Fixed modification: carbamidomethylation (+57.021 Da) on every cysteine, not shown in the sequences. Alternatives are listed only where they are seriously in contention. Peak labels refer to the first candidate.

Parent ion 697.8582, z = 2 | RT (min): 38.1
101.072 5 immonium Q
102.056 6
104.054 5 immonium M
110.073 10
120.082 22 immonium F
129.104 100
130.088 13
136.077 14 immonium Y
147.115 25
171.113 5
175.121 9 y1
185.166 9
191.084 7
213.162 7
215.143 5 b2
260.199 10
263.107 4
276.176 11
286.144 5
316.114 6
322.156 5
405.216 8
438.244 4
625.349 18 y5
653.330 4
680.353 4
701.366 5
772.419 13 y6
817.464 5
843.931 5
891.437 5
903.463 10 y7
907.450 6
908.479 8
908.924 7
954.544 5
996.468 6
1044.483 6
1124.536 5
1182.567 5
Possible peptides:
  LTNYMFPQQPR, firm, 99%
Modifications: none; Molecular formula: C63H95N17O17S; Matched intensity: 25%; Bond coverage: 5 of 10; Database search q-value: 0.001; Stretches of unproven order: L1-T2, N3-Y4, P7-P10

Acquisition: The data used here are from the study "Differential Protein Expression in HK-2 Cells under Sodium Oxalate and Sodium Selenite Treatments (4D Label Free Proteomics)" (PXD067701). The sample material stems from Homo sapiens. Experimental condition: strain: HK-2; material: cells. Proteins were cut into peptides with trypsin. Mass spectrometer: Q Exactive. Fragmentation method: HCD.